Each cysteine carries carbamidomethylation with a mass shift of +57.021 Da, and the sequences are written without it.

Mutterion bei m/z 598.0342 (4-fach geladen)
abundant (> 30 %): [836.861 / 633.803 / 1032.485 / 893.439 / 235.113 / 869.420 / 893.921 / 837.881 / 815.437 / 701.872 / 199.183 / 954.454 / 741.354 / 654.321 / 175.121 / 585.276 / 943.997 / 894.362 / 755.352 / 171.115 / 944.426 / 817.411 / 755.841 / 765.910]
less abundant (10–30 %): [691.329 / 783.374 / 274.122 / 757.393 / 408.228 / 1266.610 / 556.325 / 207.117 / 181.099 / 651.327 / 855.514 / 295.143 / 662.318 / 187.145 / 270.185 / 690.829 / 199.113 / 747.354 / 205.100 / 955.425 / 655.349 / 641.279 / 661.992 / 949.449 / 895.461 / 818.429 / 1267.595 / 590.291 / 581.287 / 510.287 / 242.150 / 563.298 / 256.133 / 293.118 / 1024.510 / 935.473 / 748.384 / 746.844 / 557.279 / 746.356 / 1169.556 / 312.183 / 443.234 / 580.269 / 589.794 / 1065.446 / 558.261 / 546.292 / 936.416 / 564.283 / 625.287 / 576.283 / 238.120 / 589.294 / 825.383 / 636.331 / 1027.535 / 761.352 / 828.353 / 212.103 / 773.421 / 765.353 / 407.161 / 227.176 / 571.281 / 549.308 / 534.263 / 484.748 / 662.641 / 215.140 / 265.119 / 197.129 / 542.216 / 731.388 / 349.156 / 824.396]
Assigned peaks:
y1 +R 175.121
y2 +H 312.183
y4 +NM 557.279
y5 +P 654.321
y6 +S 741.354
y7 +Q 869.420
y8 +Y 1032.485
y9 +H 1169.556
y9^2 585.276
y10 +P 1266.610
y10^2 633.803
y11^2 +N 690.829
y12^2 +E 755.352
y13^3 +Y 558.261
y14^2 +L 893.439
y16^3 +PT 661.992
b4 349.156
y10-NH3^2 625.287
y12-H2O^2 746.356
y12-NH3^2 746.844
y13-NH3^2 828.353
b3-H2O 274.122
internal GPT 256.133
internal YEN 407.161
y11^2 M+1 691.329
Peptide matches: {"GSFGGPTLYENPHYQSPNMHR": "99%"}
Modifications: none | Molecular formula: C105H149N31O32S | Calculated mass: 2388.0706 Da | Bond coverage: 15 of 20 | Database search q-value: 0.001 | Protein: Ribosome biogenesis protein BRX1 homolog (BRIX1, Q8TDN6) | Residues: 246-266 | Measured neutral mass: 2388.108 Da | Termini: one end was not made by the enzyme | Residues whose order the peaks leave open: G1-G4, P6-T7, N18-M19

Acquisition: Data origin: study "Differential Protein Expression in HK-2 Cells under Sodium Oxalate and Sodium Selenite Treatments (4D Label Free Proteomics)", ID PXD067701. Sample species: Homo sapiens. Sample details: strain: HK-2; material: cells. The peptides result from digestion with trypsin. MS2 spectra: HCD, acquired on Q Exactive.